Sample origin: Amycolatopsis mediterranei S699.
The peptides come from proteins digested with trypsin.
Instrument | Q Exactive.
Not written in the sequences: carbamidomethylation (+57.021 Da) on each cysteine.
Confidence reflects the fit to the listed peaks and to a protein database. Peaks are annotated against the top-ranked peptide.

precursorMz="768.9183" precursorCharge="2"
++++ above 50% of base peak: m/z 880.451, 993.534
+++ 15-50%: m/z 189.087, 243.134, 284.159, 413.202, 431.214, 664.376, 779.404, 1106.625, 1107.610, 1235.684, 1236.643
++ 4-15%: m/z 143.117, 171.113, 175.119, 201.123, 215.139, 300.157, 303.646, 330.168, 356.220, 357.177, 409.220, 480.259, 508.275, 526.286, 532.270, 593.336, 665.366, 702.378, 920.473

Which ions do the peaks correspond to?
y1 175.119
b2 189.087
internal SI 201.123
internal LT 215.139
internal IE 243.134
b3-H2O 284.159
internal DAL 300.157
internal SIE 330.168
internal IEL 356.220
y3 409.220
b4-H2O 413.202
b4 431.214
y4 480.259
b5-H2O 526.286
y5 593.336
y6 664.376
y7 779.404
y8 880.451
y9 993.534
y10 1106.625

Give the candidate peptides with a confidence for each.
TSIELLTDALAAYR
Confidence in the match: 99%

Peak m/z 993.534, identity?
m/z 993.534 = y9; the last 9 residues (LTDALAAYR), charge 1+.